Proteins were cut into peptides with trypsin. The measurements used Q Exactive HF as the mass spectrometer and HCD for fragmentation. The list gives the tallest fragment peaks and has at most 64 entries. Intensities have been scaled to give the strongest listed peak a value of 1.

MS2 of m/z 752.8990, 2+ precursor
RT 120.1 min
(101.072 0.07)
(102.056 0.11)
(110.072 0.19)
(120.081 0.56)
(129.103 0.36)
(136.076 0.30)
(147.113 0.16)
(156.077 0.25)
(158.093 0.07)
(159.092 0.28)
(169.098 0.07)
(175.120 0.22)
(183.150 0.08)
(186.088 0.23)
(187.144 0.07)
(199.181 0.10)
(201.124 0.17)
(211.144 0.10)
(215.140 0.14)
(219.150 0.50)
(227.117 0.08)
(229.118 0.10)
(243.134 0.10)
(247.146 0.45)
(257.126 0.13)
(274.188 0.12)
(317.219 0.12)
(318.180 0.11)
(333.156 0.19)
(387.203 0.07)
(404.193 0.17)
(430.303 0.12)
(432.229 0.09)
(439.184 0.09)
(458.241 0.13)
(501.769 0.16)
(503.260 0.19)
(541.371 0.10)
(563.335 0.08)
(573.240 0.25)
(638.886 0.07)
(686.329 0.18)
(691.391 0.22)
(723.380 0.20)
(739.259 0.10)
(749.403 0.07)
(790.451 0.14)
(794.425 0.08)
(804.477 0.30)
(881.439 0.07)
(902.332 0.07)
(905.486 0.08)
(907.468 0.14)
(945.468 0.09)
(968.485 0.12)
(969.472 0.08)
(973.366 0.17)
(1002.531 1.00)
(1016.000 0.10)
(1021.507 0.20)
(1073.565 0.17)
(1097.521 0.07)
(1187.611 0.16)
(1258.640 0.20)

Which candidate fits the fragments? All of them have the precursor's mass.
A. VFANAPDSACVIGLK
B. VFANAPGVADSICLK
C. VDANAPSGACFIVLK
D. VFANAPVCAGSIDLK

A fits best.

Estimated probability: 99%
Peak assignments:
  120.081 Imm-F
  129.103 y1-H2O
  147.113 y1
  219.150 a2
  247.146 b2
  257.126 internal-ANA
  317.219 y3
  318.180 b3
  333.156 internal-FAN
  404.193 internal-FANA
  430.303 y4
  432.229 b4
  501.769 y10++
  503.260 b5
  790.451 y8
  905.486 y9
  1002.531 y10
  1073.565 y11
  1187.611 y12
  1258.640 y13